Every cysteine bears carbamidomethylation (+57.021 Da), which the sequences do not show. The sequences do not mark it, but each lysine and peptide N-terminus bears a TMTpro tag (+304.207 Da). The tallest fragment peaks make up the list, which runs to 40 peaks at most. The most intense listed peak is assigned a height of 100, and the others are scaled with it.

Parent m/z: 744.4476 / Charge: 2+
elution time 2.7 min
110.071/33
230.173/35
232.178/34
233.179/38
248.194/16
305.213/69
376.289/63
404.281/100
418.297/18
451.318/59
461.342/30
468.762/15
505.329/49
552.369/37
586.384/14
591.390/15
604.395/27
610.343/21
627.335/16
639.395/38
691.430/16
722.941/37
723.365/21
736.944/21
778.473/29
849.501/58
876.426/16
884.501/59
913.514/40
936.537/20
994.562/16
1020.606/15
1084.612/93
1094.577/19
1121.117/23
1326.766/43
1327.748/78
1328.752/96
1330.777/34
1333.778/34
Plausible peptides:
#1 VTVSSASTK (prob. 99%)
Modified residues: only the fixed ones; Molecular formula: C52[13C]14H116N12[15N]4O21; Calculated monoisotopic mass: 1486.8852 Da; Error: -3.1 ppm; Share of listed intensity explained: 49%; Bond coverage: 8 of 8; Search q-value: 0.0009; Specificity: one end was not made by the enzyme; Order not shown by the fragments: none
Annotation:
451.318: y1
552.369: y2
639.395: y3
884.501: y6
1084.612: y8
404.281: b1
505.329: b2
604.395: b3
691.430: b4
778.473: b5
849.501: b6
936.537: b7
586.384: b3-H2O
376.289: a1
305.213: whole tag

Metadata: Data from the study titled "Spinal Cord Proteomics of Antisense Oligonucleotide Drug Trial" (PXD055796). The sample is from Homo sapiens. Recorded for this sample: run type: fraction series; material: spinal cord tissue; extract: high-pH reversed-phase peptide fraction; fraction: 06. Enzyme: trypsin. Spectra from Orbitrap Astral, fragmentation method HCD.